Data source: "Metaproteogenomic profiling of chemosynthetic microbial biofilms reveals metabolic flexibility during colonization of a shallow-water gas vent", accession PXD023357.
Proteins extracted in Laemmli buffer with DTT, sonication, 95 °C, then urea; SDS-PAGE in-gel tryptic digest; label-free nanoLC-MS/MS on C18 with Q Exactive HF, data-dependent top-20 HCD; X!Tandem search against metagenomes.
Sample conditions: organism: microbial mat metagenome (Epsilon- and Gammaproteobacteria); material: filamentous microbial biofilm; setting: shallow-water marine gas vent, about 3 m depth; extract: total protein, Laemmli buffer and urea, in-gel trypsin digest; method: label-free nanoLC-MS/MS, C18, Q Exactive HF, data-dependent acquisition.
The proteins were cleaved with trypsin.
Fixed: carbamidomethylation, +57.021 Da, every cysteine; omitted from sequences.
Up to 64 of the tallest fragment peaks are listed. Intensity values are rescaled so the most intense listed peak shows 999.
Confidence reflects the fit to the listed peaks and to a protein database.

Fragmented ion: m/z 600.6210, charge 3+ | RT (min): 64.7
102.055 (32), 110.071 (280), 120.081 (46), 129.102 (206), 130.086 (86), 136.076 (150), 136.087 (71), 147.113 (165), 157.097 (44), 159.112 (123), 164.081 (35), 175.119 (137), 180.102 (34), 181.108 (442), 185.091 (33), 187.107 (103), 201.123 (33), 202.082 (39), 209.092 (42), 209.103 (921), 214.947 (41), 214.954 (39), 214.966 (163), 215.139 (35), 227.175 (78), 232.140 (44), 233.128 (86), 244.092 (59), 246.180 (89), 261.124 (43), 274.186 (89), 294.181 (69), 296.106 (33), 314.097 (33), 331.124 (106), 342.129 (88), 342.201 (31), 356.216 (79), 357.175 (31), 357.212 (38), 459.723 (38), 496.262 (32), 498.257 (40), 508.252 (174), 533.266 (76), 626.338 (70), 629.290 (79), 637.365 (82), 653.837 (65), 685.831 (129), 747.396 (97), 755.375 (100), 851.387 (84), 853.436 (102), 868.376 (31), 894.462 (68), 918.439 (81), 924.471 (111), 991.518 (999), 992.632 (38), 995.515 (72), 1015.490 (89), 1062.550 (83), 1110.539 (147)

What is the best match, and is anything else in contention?
VSNELM[+15.9949]DAATDKGSAFK
Confidence: 0.99

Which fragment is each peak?
- y1-H2O, 129.102
- y1, 147.113
- y11, 1110.539
- y13++, 685.831
- a2, 159.112
- y9, 924.471
- b2, 187.107
- y8, 853.436
- y1-NH3, 130.086
- y6, 637.365
- y12++, 629.290
- y10, 995.515
- y2, 294.181
- y13-CH4SO++, 653.837
- imm F, 120.081
- y10++, 498.257
- imm E, 102.055

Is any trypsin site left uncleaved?
Count: 1. Location: after K12.

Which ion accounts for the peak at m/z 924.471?
The signal at m/z 924.471 corresponds to y9, namely the last 9 residues (ATDKGSAFK), charge 1+.

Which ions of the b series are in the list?
b2.

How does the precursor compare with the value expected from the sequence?
The mass error is +0.2 ppm, as the calculated m/z is 600.6209.